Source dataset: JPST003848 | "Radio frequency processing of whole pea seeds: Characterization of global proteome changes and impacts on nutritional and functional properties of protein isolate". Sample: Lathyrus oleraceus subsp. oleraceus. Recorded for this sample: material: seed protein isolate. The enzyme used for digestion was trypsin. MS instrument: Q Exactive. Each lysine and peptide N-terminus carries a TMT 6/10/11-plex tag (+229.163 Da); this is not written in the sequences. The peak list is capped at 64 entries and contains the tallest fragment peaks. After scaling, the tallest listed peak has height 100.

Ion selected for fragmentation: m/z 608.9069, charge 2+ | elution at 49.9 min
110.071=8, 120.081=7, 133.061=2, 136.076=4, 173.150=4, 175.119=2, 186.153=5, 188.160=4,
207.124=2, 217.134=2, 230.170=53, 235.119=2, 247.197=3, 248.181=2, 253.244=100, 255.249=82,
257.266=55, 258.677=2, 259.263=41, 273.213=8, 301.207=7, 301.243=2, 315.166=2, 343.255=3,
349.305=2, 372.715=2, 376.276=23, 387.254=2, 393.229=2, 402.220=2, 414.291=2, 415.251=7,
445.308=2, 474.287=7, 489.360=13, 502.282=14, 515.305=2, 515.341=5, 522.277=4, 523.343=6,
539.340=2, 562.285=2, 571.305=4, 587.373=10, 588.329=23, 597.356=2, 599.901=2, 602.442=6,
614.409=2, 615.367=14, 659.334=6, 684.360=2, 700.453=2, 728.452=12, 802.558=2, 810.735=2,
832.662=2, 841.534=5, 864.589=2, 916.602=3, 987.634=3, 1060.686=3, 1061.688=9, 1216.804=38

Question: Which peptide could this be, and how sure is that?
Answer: ANSLILK
Probability: 0.98
Competing matches: none

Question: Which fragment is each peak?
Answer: 230.170 is intact tag | 1216.804 is p | 376.276 is y1 | 502.282 is b3 | 615.367 is b4 | 489.360 is y2 | 728.452 is b5 | 587.373 is a4 | 273.213 is a1 | 415.251 is b2 | 301.207 is b1 | 474.287 is a3 | 602.442 is y3 | 841.534 is b6 | 916.602 is y6 | 700.453 is a5 | 387.254 is a2 | 597.356 is b4-H2O | 802.558 is y5 | 599.901 is p-H2O^2

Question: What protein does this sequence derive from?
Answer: UDP-sugar pyrophospharylase (USP, Q5W915, Pisum sativum), residues 458 to 464; number of other genes with the same peptide: 2.

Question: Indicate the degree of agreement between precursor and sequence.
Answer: Compared with the calculated m/z (608.9051), the error amounts to +3.0 ppm.